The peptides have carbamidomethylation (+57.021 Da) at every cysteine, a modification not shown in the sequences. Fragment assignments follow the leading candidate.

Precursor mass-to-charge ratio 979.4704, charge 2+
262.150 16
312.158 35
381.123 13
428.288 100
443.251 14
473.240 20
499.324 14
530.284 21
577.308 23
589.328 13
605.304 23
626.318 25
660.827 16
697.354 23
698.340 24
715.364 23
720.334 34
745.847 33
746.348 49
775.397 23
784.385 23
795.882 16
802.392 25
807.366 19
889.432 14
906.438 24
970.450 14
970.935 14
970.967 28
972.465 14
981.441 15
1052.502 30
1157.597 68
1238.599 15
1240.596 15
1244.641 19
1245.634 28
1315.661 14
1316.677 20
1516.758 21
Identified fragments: y2 262.150 | y5 589.328 | y7 775.397 | y8 889.432 | y9 1052.502 | y11 1238.599 | y13 2+ 745.847 | b6 605.304 | b7 720.334 | b8 807.366 | b9 906.438 | a6 577.308 | prec-H2O 2+ 970.450 | prec-NH3 2+ 970.967 | y13 2+ isotope 746.348
Peptide matches:
* [Gln->pyro-Glu]-QGSIVHDSVYNGEIVDSR (confident, 99%)
Mods: cyclisation to pyroglutamate on the N-terminus; Calculated monoisotopic mass: 1956.9177 Da; Bonds covered: 9 of 17; Neutral mass: 1956.926 Da; Residues the ladder does not order: Q1-V5, G12-E13, I14-D16, S17-R18

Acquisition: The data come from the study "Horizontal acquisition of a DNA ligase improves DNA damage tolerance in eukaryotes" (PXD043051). The biological source of the sample is Adineta vaga. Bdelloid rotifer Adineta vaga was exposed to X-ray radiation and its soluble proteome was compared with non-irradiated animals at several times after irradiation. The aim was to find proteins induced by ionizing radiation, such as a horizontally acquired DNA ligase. Recorded for this sample: material: whole animal soluble protein extract. Enzymatic digestion was performed using trypsin. Note that the instrument was timsTOF Pro.